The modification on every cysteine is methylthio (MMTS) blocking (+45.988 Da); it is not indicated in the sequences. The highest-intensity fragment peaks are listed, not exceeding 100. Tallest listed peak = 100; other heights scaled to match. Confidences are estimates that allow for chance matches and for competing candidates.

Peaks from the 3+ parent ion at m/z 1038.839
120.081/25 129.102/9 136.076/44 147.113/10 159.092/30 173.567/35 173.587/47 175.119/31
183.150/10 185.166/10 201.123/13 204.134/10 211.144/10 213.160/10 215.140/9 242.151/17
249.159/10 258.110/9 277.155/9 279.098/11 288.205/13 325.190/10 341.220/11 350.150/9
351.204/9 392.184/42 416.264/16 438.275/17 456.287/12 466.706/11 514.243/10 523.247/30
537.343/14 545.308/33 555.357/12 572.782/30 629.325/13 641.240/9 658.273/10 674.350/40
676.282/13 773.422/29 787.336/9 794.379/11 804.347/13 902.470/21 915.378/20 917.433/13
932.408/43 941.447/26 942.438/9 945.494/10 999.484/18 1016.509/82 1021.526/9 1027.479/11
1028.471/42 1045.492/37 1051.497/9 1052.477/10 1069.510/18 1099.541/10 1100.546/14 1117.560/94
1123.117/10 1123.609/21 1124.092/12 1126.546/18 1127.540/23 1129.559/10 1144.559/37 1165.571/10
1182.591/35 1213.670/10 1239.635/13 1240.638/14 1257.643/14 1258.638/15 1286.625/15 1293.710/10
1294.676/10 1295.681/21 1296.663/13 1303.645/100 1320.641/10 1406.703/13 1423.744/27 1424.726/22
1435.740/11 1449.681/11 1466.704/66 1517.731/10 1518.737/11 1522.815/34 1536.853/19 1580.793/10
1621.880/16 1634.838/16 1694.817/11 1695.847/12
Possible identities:
  QPSCTLQQLVLYDIYWTNEVEEQLR - very high, 99%
PTMs: only the fixed ones
Theoretical neutral mass: 3113.4838 Da
Explained intensity: 58%
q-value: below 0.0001
Protein match: Ribonuclease inhibitor (Rnh1, Q91VI7)
Position in protein: 419-443
Neutral mass: 3113.495 Da
Annotated peaks:
imm. Y: 136.076
imm. W: 159.092
y1: 175.119
LV-CO internal: 185.166
LV internal: 213.160
TL internal: 215.140
LQ internal: 242.151
EQ internal: 258.110
LY internal: 277.155
YD internal: 279.098
y2: 288.205
QLV internal: 341.220
LYD internal: 392.184
y3: 416.264
y4: 545.308
b6-H2O: 658.273
y5: 674.350
b6: 676.282
y6: 773.422
b7: 804.347
y7: 902.470
b8-NH3: 915.378
b8: 932.408
y8-NH3: 999.484
y8: 1016.509
b9-H2O: 1027.479
b9-NH3: 1028.471
b9: 1045.492
y9-H2O: 1099.541
y9-NH3: 1100.546
y9: 1117.560
b10-H2O: 1126.546
b10-NH3: 1127.540
b10: 1144.559
b11-H2O: 1239.635
b11-H2O isotope: 1240.638
b11: 1257.643
b11 isotope: 1258.638
y10-NH3: 1286.625
y10: 1303.645
y11-NH3: 1449.681
y11: 1466.704
b13-H2O: 1517.731
b13-H2O isotope: 1518.737
y13: 1694.817

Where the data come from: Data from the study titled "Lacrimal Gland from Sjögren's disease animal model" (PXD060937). The sample is from Mus musculus. The protein sample was treated with trypsin for digestion. These are HCD spectra acquired on Orbitrap Fusion ETD.